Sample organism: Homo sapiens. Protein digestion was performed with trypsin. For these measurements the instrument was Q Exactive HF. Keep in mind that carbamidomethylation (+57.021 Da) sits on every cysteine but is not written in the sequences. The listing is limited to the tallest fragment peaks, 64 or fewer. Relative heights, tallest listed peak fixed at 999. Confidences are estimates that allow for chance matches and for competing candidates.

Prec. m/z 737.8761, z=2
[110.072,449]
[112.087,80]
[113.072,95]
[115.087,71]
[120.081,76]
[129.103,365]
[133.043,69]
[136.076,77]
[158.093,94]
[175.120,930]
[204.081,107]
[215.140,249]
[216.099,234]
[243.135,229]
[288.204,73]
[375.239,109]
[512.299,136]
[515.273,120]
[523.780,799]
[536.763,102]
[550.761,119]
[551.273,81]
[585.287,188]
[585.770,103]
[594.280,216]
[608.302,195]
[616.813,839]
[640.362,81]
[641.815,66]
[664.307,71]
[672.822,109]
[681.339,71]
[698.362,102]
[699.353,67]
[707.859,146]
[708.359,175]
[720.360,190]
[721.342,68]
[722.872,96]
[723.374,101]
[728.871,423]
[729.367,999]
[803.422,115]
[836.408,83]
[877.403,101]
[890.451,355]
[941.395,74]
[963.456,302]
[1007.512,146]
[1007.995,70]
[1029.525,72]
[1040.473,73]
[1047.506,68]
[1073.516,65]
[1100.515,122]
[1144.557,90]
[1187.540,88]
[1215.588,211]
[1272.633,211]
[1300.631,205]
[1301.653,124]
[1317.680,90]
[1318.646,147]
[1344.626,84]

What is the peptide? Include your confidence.
* IEADRSYQHSLR (prob. 0.99)

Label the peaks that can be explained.
110.07 is immonium H, 112.09 is immonium R-NH3, 136.08 is immonium Y, 158.09 is y(1)-NH3+, 175.12 is y(1)+, 215.14 is a(2)+, 243.14 is b(2)+, 288.20 is y(2)+, 375.24 is y(3)+, 512.30 is y(4)+, 515.27 is y(8)-NH3++, 523.78 is y(8)++, 550.76 is b(9)++, 585.77 is b(10)-NH3++, 594.28 is b(10)++, 608.30 is y(10)-NH3++, 616.81 is y(10)++, 640.36 is y(5)+, 641.82 is b(11)-H2O++, 672.82 is y(11)-NH3++, 681.34 is y(11)++, 728.87 is precursor-H2O++, 729.37 is precursor-NH3++, 803.42 is y(6)+, 890.45 is y(7)+, 963.46 is b(8)+, 1029.53 is y(8)-NH3+, 1100.52 is b(9)+, 1144.56 is y(9)-NH3+, 1187.54 is b(10)+, 1215.59 is y(10)-NH3+, 1272.63 is a(11)+, 1300.63 is b(11)+, 1344.63 is y(11)-NH3+

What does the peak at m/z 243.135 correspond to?
m/z: 243.135 | Ion: b(2)+ | Description: the first 2 residues (IE), charge 1+

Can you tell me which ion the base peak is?
The peak at m/z 729.367 is precursor-NH3++: the whole peptide after loss of ammonia.

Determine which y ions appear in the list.
y1, y2, y3, y4, y5, y6, y7, y8, y10 and y11.